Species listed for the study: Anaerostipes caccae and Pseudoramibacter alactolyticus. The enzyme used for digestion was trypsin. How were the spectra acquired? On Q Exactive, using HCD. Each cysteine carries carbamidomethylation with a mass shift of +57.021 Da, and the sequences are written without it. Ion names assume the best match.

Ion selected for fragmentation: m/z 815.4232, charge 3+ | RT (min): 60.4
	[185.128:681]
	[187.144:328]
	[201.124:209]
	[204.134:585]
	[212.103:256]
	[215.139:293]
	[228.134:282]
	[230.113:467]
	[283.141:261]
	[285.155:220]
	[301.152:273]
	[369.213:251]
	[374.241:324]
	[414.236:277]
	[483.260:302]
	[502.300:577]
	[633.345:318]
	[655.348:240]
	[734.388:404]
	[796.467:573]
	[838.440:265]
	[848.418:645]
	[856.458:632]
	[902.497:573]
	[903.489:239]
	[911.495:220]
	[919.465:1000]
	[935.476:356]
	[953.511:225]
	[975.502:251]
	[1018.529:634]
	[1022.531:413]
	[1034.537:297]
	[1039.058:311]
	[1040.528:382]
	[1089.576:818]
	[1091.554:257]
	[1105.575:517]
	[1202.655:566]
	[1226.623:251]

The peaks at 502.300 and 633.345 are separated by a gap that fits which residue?
Gap 131.045: methionine (M), residue mass 131.040.

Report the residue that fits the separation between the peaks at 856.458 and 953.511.
Here the gap is 97.053, a match for proline (P) with its residue mass of 97.053.

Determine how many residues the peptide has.
Number of residues: 25.

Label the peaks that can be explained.
204.13	y2 +GK
374.24	y4 +GI
502.30	y6 +GA
633.35	y7 +M
734.39	y8 +T
848.42	y9 +N
919.47	y10 +A
1018.53	y11 +V
1089.58	y12 +A
1202.66	y13 +L
230.11	b2 +QT
301.15	b3 +A
414.24	b4 +I
856.46	b9
953.51	b10 +P
1040.53	b11 +S
212.10	b2-18
283.14	b3-18
483.26	b5-18
838.44	b9-18
935.48	b10-18
1022.53	b11-18
185.13	int(AI)
201.12	int(IS)
228.13	int(GIG)
285.16	int(VAN)

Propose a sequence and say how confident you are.
QTAISIGANPSW[Oxidation]LAVANTMGAGIGK
Certainty: 0.95